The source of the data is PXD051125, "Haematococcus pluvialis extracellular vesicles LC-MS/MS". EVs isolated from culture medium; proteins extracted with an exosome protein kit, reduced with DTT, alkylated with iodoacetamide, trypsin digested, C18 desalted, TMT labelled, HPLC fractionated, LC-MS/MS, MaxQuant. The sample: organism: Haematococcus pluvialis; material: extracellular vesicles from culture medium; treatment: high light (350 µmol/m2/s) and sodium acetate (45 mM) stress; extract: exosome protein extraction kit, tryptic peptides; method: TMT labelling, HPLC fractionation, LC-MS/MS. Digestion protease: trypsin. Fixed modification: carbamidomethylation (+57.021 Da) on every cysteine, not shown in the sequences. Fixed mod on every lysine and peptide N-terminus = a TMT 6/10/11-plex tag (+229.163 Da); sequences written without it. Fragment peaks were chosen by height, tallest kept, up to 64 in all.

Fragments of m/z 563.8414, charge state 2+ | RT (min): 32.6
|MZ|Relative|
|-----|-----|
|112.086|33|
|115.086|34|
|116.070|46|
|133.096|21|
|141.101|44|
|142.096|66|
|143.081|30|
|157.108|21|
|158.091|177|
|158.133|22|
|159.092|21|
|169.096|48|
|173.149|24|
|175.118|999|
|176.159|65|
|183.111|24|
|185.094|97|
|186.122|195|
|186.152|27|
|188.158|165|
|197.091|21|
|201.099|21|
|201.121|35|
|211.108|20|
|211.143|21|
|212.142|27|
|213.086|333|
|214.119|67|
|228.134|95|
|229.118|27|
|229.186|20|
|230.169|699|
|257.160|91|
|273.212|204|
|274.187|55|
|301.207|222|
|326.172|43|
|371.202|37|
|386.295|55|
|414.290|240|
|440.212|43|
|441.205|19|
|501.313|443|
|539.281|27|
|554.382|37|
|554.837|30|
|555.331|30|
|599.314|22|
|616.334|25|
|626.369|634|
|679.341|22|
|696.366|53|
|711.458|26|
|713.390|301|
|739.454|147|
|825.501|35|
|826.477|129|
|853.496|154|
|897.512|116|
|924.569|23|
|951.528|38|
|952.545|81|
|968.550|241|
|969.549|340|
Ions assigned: 175.118 (y1 +R), 274.187 (y2 +V), 501.313 (y4 +IN), 616.334 (y5 +D), 713.390 (y6 +P), 826.477 (y7 +L), 301.207 (b1 +A), 414.290 (b2 +L), 626.369 (b4 +PD), 739.454 (b5 +I), 853.496 (b6 +N), 157.108 (y1-18), 158.091 (y1-17), 257.160 (y2-17), 371.202 (y3-17), 599.314 (y5-17), 696.366 (y6-17), 273.212 (a1), 386.295 (a2), 711.458 (a5), 825.501 (a6), 554.837 (parent-18^2), 555.331 (parent-17^2), 186.122 (int NV-28), 201.121 (int DI-28), 211.143 (int LP), 213.086 (int PD), 214.119 (int NV), 228.134 (int IN), 229.118 (int DI), 326.172 (int LPD), 440.212 (int PDIN), 539.281 (int PDINV), 112.086 (immonium R-17), 230.169 (cleaved tag)
Hits: {"ALPDINVR": "99%"}
Molecular formula: C47[13C]4H88N13[15N]O14
Monoisotopic mass: 1125.6709 Da
Precursor error: -2.4 ppm
Cleavages seen: 7 of 7
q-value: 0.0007
Precursor neutral mass: 1125.668 Da
Order not shown by the fragments: none